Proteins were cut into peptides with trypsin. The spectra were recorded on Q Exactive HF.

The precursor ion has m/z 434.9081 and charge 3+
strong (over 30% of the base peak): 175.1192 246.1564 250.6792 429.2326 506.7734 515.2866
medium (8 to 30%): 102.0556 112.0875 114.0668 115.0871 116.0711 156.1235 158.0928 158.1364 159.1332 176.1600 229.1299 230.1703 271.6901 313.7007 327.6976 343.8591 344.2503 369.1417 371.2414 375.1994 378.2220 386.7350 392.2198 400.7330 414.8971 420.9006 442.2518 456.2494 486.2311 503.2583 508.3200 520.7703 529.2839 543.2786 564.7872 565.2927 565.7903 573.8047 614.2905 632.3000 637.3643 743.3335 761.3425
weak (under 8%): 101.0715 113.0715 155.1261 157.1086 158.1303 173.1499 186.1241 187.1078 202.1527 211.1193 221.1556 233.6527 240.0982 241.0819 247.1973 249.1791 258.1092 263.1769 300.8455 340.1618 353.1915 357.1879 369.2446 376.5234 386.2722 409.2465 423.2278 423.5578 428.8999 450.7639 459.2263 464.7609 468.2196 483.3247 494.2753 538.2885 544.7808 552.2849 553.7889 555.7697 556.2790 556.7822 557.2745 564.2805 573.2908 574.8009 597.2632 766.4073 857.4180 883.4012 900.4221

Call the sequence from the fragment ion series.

The precursor sits at m/z 434.9081 with charge 3+, so the neutral mass is 1301.702 Da.

The y ions, taken from the C-terminus, build up from water plus a proton (19.018):
y1 175.1192: +156.1014 = R
y2 246.1564: +71.0372 = A
y3 375.1994: +129.0430 = E
y4 503.2583: +128.0589 = Q
y5 632.3000: +129.0417 = E
y6 761.3425: +129.0425 = E
Last y ion to MH+: 541.37 = tentatively R + R, after taking off the terminal +229.16

What the steps support is [541.37]EEQEAR; they leave the rest open.

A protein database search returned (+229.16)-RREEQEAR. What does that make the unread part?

(+229.16)-RR weighs 541.365, for the gap of 541.37.
Whole peptide: calculated 1301.700 Da, measured 1301.702.

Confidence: very strong
Fragment annotation: immonium Q 101.0715, immonium E 102.0556, immonium R-NH3 112.0875, y1-H2O 157.1086, y1-NH3 158.0928, y1 175.1192, y2-NH3 229.1299, cleaved tag 230.1703, internal EQ-H2O 240.0982, y2 246.1564, internal EQ 258.1092, b2-NH3^2 263.1769, b2^2 271.6901, b3-NH3^2 327.6976, y3-H2O 357.1879, y3 375.1994, b1 386.2722, b4-NH3^2 392.2198, b4^2 400.7330, precursor-H2O^3 428.8999, precursor-NH3^3 429.2326, b5-NH3^2 456.2494, y7^2 459.2263, b5^2 464.7609, y4-NH3 486.2311, y4 503.2583, b6-NH3^2 520.7703, b6^2 529.2839, y5-H2O 614.2905, y5 632.3000, y6-H2O 743.3335, y6 761.3425, y7-NH3 900.4221